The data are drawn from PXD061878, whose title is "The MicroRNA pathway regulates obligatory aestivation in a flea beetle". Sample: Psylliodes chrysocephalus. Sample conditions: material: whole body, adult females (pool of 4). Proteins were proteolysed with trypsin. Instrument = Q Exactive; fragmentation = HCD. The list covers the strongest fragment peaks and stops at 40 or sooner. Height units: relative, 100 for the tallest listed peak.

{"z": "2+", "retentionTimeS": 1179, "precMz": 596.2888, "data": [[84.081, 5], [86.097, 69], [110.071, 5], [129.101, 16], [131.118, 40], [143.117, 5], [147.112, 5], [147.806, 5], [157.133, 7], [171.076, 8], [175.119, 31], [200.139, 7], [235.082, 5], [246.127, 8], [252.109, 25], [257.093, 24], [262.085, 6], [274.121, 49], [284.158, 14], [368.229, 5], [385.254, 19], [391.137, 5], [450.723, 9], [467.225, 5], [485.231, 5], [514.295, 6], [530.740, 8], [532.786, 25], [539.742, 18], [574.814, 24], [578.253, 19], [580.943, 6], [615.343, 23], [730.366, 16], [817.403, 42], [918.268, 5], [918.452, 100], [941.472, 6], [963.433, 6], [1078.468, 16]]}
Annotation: y(1) (175.119) | y(3) (385.254) | y(4) (514.295) | y(5) (615.343) | y(6) (730.366) | y(7) (817.403) | y(8) (918.452) | y(9) (1078.468) | y(9)^2 (539.742) | b(2) (274.121) | y(3)-NH3 (368.229) | y(8)-H2O^2 (450.723) | y(9)-H2O^2 (530.740) | a(2) (246.127) | internal C(+57.02)T (262.085) | imm L/I (86.097)
Match: IC(+57.02)TSDTEPIR
Chance of being right: 99%
Chemical formula: C48H82N14O19S | Calculated mass: 1190.5601 Da | Precursor mass error: +2.4 ppm | Bonds covered: 8 of 9 | From protein: Uncharacterized protein (PSYICH_LOCUS7904, A0A9P0GEW8) | Protein positions: 204-213